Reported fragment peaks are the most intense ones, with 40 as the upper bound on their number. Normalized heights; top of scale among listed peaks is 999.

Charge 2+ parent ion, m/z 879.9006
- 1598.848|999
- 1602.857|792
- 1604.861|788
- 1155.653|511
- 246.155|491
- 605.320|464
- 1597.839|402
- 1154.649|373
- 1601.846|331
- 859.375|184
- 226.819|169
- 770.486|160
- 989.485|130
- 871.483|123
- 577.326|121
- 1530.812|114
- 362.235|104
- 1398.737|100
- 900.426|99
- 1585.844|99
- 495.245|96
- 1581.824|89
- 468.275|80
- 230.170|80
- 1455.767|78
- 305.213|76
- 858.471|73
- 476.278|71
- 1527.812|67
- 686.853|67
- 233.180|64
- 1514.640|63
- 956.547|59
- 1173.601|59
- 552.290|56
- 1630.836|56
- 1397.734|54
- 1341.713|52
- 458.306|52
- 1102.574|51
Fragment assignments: y2 at 246.155, y7 at 859.375, b1 at 468.275, b5 at 900.426, intact tag at 305.213
Suggested sequence: [TMTpro]-YTESDYGMFDAR
Reliability: 90%
Molecular formula: C71[13C]7H112N16[15N]2O26S
Monoisotopic mass: 1757.7891 Da
Precursor mass error: -1.4 ppm
Intensity explained: 12%
Backbone bonds with an ion: 3 of 11
Protein: Uncharacterized protein (Bd1448, Q6MN17)
Position in protein: 597-608
Species: Bdellovibrio bacteriovorus
Neutral mass: 1757.787 Da
Order not shown by the fragments: T2-D5, Y6-D10, A11-R12
Probable second peptide in the scan: [TMTpro]-GGGEPTGELAQALVR, charge 2, m/z 879.99; its peaks: y4 at 458.306, b3 at 476.278, b4 at 605.320, y7 at 770.486, y9 at 956.547, b8 at 989.485, b9 at 1102.574, y11 at 1154.649, b10 at 1173.601, y14 at 1397.734

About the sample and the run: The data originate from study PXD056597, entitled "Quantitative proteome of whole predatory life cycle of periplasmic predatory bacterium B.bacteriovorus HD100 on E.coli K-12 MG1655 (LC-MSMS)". Species of origin: Bdellovibrio bacteriovorus HD100. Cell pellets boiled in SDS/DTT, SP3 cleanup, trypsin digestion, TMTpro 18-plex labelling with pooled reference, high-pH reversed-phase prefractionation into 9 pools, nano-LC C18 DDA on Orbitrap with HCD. The sample: strain: HD100 and K-12 MG1655; material: cell pellet; genotype: wild type; medium: Ca/HEPES buffer. Proteins were proteolysed with trypsin. Instrument of acquisition: Orbitrap Fusion Lumos.